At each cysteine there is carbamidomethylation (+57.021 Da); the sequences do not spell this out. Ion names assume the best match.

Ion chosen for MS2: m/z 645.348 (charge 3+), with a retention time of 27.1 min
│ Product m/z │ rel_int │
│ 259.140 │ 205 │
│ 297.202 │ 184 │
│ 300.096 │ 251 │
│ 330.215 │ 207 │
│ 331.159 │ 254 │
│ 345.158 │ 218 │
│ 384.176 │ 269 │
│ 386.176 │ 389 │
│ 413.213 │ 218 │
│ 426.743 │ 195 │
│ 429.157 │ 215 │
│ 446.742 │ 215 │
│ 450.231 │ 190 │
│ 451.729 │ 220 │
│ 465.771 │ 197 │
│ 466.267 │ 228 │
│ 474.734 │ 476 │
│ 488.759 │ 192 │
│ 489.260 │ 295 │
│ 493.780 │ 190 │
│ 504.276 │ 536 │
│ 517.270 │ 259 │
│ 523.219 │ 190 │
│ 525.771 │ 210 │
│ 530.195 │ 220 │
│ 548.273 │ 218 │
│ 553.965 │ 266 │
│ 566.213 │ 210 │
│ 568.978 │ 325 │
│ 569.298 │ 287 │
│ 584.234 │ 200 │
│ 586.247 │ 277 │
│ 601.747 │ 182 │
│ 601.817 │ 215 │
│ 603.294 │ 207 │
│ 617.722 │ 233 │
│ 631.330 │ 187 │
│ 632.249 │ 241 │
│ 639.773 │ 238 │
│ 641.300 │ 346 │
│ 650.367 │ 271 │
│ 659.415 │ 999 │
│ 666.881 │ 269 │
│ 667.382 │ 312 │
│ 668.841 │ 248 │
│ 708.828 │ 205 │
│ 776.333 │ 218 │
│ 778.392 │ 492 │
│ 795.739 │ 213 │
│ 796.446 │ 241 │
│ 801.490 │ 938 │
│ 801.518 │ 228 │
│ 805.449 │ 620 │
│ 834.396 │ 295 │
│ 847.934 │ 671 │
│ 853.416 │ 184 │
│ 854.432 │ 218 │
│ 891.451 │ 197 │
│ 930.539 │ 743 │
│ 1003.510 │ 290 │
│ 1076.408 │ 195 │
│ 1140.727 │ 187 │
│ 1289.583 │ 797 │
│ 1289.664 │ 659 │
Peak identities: y6++ at 330.215; y9++ at 465.771; y16+++ at 568.978; y6 at 659.415; y13++ at 666.881; y13++ isotope at 667.382; y8 at 801.490; y9 at 930.539
Top candidate: GTADEKFAALEAAGVKTVR 60%
Neutral mass: 1933.022 Da

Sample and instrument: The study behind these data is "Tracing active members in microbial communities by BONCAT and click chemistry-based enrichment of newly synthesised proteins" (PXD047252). The study covers Saccharomyces cerevisiae and Escherichia coli str. K-12 substr. W3110. The study develops a workflow to enrich newly synthesised proteins labelled by BONCAT (azidohomoalanine) using click chemistry and streptavidin affinity capture for metaproteomics. It was tested on a mixture of AHA-labelled E. coli shifted from glucose to lactose and unlabelled yeast. It was then applied to a laboratory biogas reactor community shifted from glucose to ethanol. The sample: extract: newly synthesised protein eluate (amino acid-blocked streptavidin beads). The peptides result from digestion with trypsin. MS used: Bruker Daltonics timsTOF series.